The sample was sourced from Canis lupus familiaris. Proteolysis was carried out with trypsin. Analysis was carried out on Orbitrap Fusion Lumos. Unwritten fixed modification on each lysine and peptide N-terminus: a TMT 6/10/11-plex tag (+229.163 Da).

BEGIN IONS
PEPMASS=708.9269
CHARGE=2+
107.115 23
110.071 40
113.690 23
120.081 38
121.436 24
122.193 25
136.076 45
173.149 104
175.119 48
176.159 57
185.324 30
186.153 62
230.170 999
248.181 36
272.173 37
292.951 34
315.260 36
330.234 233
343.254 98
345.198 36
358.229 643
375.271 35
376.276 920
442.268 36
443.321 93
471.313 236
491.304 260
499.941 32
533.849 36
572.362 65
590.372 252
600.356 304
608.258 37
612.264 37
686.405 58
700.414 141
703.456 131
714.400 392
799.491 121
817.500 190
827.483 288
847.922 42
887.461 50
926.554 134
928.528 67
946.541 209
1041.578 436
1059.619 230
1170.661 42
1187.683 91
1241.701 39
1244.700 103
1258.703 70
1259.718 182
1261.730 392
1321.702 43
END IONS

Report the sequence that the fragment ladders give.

Since the precursor at m/z 708.9269 has charge 2+, its neutral mass is 1415.839 Da.

The y-ion series, read from the C-terminus, with a start of 19.018 (water plus a proton):
y1 376.276: +357.258 = K(+229.16)
y2 491.304: +115.028 = D
y3 590.372: +99.068 = V
y4 703.456: +113.084 = L/I
y5 817.500: +114.044 = N
y6 946.541: +129.041 = E
y7 1059.619: +113.078 = L/I
Delta mass, final y ion to intact peptide (MH+): 357.23 = Q with the terminal +229.16

From the N-terminus, the b series, with one proton (1.007) as its origin:
b1 358.229: +357.222 = Q with the terminal +229.16
b2 471.313: +113.084 = L/I
b3 600.356: +129.043 = E
b4 714.400: +114.044 = N
b5 827.483: +113.083 = L/I
b6 926.554: +99.071 = V
b7 1041.578: +115.024 = D
Mass difference, last b ion to MH+ minus H2O: 357.26 = K(+229.16)

Sequence matched: QIENIVDK (theoretical mass 1415.839 Da). The ladders do not distinguish L from I.

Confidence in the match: 0.99
Assigned peaks:
376.28,y1 +K
491.30,y2 +D
590.37,y3 +V
703.46,y4 +I
817.50,y5 +N
946.54,y6 +E
1059.62,y7 +I
358.23,b1 +Q
471.31,b2 +I
600.36,b3 +E
714.40,b4 +N
827.48,b5 +I
926.55,b6 +V
1041.58,b7 +D
799.49,y5-H2O
928.53,y6-H2O
330.23,a1
443.32,a2
572.36,a3
686.41,a4
700.41,precursor-NH3^2
230.17,intact tag